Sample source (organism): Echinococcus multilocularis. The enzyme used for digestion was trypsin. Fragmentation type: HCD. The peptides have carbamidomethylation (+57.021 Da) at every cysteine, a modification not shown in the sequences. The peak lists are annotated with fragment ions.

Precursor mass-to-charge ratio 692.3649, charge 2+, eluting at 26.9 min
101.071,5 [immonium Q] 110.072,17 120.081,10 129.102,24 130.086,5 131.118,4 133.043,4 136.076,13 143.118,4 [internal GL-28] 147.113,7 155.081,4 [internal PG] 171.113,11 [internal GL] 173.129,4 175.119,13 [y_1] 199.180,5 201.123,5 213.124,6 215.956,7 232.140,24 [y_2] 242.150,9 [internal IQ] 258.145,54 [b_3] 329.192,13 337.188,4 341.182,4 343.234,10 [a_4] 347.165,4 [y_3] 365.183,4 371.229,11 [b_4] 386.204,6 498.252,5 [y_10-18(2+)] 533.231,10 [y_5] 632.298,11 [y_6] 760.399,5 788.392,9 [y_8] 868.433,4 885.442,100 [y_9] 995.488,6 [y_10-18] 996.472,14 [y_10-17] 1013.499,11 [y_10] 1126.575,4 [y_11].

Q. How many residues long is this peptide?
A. 14 amino acid residues.

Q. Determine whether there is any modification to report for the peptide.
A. None.

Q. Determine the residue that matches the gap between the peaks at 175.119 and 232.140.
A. For a gap of 57.021, the match is glycine (G), with residue mass 57.021.

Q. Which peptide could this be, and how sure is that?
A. SGLIQPGVVGEDGR [0.99]

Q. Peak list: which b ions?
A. b3 and b4.

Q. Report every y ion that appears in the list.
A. y1, y2, y3, y5, y6, y8, y9, y10 and y11.

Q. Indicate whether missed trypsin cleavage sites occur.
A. Zero.